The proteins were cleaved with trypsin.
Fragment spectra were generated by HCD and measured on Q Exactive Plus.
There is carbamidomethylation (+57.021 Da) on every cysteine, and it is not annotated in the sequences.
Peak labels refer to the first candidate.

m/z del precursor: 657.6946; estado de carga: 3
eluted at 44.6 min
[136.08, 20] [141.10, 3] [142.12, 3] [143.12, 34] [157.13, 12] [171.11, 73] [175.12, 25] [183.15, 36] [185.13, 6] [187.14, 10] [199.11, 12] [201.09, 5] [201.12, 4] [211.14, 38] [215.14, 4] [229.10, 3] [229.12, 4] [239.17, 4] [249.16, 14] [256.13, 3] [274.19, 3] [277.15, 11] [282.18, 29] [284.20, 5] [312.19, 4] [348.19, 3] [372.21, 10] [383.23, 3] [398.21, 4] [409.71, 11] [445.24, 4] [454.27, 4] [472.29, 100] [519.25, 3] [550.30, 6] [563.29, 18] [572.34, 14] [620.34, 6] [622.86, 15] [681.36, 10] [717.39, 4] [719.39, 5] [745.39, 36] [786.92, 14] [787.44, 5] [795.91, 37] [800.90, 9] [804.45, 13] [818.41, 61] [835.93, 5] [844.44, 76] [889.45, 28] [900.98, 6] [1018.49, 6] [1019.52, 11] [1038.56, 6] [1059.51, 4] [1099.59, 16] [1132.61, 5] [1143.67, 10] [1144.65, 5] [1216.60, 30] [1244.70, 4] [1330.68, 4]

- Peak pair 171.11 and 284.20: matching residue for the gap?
  The difference is 113.09, which corresponds to leucine or isoleucine (L/I), residue mass 113.08.

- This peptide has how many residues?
  19 residues.

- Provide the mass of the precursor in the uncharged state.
  From (m/z − 1.00728) × 3 we get 1970.062 Da.

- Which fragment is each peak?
    175.12 y_1 +R
  274.19 y_2 +V
  472.29 y_4 +PT
  372.21 y_6++ +RD
  681.36 y_12++
  745.39 y_14++ +GA
  795.91 y_15++ +T
  844.44 y_16++ +P
  563.29 y_16+++
  900.98 y_17++ +L
  171.11 b_2 +AV
  284.20 b_3 +L
  454.27 y_4-H2O
  1059.51 y_9-NH3
  835.93 y_16-NH3++
  143.12 a_2
  183.15 internal LP-CO
  199.11 internal PT
  201.12 internal TV
  211.14 internal LP
  256.13 internal PTG

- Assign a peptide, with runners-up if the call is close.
  AVLPTGASVVAFDRDPTVR (99%)